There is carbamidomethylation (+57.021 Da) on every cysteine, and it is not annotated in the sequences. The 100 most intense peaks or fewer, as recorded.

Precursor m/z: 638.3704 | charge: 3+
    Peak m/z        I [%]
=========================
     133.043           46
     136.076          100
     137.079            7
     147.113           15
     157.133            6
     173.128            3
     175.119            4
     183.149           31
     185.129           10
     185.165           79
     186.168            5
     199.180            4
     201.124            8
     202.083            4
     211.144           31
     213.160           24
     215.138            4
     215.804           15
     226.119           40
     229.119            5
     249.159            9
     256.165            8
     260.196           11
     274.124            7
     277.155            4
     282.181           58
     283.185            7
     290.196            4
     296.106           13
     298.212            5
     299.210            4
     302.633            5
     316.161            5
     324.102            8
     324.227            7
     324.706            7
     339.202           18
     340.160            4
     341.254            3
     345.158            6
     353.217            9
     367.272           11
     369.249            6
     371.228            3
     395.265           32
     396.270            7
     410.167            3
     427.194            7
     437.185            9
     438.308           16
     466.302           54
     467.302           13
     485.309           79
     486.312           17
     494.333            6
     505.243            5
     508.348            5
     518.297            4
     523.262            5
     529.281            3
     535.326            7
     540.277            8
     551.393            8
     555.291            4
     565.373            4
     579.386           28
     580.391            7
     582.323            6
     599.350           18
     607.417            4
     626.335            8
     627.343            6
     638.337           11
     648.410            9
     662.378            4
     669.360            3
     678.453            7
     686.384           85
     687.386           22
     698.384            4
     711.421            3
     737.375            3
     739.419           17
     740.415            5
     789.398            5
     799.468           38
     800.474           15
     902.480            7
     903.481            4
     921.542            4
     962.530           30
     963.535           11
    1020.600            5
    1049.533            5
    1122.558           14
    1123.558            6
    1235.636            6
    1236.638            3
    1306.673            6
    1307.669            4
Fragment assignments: immonium C(cam) at 133.043, immonium Y at 136.076, immonium Y iso1 at 137.079, y1 at 147.113, int. LA-CO at 157.133, int. IS-CO at 173.128, int. PL-CO at 183.149, int. LA at 185.129, a2 at 185.165, a2 iso1 at 186.168, int. IS at 201.124, int. SN at 202.083, int. PL at 211.144, b2 at 213.160, int. PQ at 226.119, int. YI-CO at 249.159, int. ALA at 256.165, y2 at 260.196, int. LC at 274.124, int. YI at 277.155, int. PLA at 282.181, int. PLA iso1 at 283.185, int. CY-CO at 296.106, int. LAL at 298.212, int. CY at 324.102, int. PQL at 339.202, int. NPQ at 340.160, int. ALC at 345.158, int. LALA at 369.249, y3-NH3 at 371.228, int. PLAL at 395.265, int. PLAL iso1 at 396.270, int. SNPQ at 427.194, int. LCY at 437.185, int. PLALA at 466.302, int. PLALA iso1 at 467.302, y4 at 485.309, y4 iso1 at 486.312, b5 at 494.333, int. PLALAL at 579.386, int. PLALAL iso1 at 580.391, y5-NH3 at 582.323, y5 at 599.350, b6 at 607.417, y6-NH3 at 669.360, b7 at 678.453, y6 at 686.384, y6 iso1 at 687.386, y7 at 799.468, y7 iso1 at 800.474, y8 at 962.530, y8 iso1 at 963.535, y9 at 1122.558, y9 iso1 at 1123.558, y10 at 1235.636, y10 iso1 at 1236.638, y11 at 1306.673, y11 iso1 at 1307.669
Peptide matches:
- IVPLALALCYISNPQLK, probability 99%
Theoretical neutral mass: 1912.0856 Da
Mass error: +2.0 ppm
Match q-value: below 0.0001
Species: Echinococcus multilocularis
Neutral mass: 1912.089 Da

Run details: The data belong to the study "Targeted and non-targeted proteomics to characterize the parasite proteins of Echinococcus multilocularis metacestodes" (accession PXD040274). Organism: Echinococcus multilocularis. Sample details: material: metacestode vesicle tissue; method: nanoLC C18, Q Exactive, data-dependent label-free. Protease used: trypsin. The fragmentation method was HCD.